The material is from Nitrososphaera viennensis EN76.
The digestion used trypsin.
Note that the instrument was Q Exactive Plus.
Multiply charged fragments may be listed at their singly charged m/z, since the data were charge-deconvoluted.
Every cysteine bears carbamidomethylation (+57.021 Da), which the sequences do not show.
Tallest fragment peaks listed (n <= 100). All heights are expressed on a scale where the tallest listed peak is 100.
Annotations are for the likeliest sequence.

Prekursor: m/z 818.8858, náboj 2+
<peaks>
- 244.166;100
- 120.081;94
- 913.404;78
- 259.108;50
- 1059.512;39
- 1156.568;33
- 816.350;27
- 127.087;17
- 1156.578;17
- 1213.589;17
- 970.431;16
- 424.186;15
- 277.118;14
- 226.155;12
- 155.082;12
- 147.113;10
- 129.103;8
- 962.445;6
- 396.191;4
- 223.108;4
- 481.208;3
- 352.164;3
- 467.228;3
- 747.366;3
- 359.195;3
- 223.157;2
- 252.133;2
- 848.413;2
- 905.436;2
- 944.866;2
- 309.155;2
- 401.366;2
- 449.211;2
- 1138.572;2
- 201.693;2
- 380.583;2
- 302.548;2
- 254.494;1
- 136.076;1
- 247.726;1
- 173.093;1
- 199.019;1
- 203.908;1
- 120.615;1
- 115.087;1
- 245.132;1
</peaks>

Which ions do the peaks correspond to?
147.113	y1 +K
244.166	y2 +P
359.195	y3 +D
747.366	y7
848.413	y8 +T
905.436	y9 +G
1059.512	y11 +PG
1156.568	y12 +P
1213.589	y13 +G
277.118	b2 +(ac)-SF
424.186	b3 +F
481.208	b4 +G
129.103	y1-18
226.155	y2-18
259.108	b2-18
396.191	a3
127.087	GP-28 internal
155.082	GP internal
252.133	GPP internal
309.155	GPPG internal
352.164	FFG internal
467.228	PPGGTG internal
120.081	immonium F

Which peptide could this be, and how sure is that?
(ac)-SFFGPPGGTGPSFDPK (0.99)

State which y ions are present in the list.
y1, y2, y3, y7, y8, y9, y11, y12 and y13.

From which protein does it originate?
HNH nuclease domain-containing protein (NVIE_029920, A0A060HL76), residues 2 to 17.